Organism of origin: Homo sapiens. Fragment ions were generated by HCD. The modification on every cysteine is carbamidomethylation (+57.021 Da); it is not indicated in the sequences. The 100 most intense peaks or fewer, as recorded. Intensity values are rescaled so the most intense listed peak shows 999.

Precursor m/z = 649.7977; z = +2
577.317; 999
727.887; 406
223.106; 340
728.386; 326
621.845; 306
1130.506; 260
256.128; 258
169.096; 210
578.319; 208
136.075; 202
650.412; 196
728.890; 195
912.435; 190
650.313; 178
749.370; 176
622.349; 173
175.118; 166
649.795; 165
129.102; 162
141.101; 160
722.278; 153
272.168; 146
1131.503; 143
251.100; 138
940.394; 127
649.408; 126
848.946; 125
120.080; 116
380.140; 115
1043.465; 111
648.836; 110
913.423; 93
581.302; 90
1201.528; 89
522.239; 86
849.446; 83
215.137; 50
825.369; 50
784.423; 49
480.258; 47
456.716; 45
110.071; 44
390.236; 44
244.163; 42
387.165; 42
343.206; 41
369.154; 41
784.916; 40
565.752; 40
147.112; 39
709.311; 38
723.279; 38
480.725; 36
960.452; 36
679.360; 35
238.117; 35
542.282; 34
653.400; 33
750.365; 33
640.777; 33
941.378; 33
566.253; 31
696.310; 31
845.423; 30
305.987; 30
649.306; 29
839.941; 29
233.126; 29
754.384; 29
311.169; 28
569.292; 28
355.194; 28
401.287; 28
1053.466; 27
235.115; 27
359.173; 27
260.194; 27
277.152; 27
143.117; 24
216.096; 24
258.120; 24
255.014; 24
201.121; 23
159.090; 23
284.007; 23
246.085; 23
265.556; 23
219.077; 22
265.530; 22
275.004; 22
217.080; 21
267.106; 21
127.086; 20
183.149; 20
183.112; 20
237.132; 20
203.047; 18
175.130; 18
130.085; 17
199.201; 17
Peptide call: PASMYGDPHAPR (99%)
Modified residues: none; Error: -5.0 ppm; Source protein: Homeobox protein Meis2 (MEIS2, O14770); Residues whose order the peaks leave open: G6-D7
Matched peaks: y5 (577.317) | y10 (1130.506) | b3 (256.128) | b2 (169.096) | y5 isotope (578.319) | immonium Y (136.075) | y8 (912.435) | y7 (749.370) | y1 (175.118) | precursor^2+ (649.795) | a2 (141.101) | b7 (722.278) | y2 (272.168) | y10 isotope (1131.503) | y9 (1043.465) | y11 (1201.528) | y9^2+ (522.239) | y4 (480.258) | y8^2+ (456.716) | immonium H (110.071) | b4 (387.165) | y3 (343.206) | b4-H2O (369.154) | y10^2+ (565.752) | b7 isotope (723.279) | b3-H2O (238.117) | y10^2+ isotope (566.253) | a4 (359.173) | int(SM) (219.077)